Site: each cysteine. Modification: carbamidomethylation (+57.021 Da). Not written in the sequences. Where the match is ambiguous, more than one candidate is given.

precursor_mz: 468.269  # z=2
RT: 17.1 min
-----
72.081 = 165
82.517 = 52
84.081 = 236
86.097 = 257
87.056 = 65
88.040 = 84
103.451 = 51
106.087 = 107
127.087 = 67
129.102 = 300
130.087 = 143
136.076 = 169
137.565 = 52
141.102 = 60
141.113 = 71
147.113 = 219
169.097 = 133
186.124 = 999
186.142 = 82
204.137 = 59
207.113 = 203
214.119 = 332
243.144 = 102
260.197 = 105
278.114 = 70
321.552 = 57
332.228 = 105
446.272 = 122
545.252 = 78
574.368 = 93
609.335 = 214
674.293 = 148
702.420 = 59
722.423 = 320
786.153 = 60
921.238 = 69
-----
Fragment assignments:
147.113 → y1
204.137 → y2
332.228 → y3
446.272 → y4
609.335 → y5
722.423 → y6
214.119 → b2
129.102 → y1-H2O
130.087 → y1-NH3
87.056 → a1
186.124 → a2
243.144 → int(NK)
278.114 → int(YN)
72.081 → imm(V)
84.081 → imm(K-NH3)
86.097 → imm(L/I)
136.076 → imm(Y)
Ranked matches:
1. NVLYNKGK: 0.99
PTMs: none; Calculated monoisotopic mass: 934.5236 Da; Cleavages seen: 6 of 7; From protein: Glucose-6-phosphate isomerase (pgi, A0ABM5M0D8); Location: 258-265; Taxon: Bacillus atrophaeus

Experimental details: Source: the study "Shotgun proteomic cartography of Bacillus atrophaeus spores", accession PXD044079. Sample species: Bacillus atrophaeus ATCC 9372. Recorded for this sample: strain: ATCC 9372; material: spores; extract: SDS-PAGE single band, trypsin digest. Protease: trypsin. Acquisition instrument: Q Exactive HF.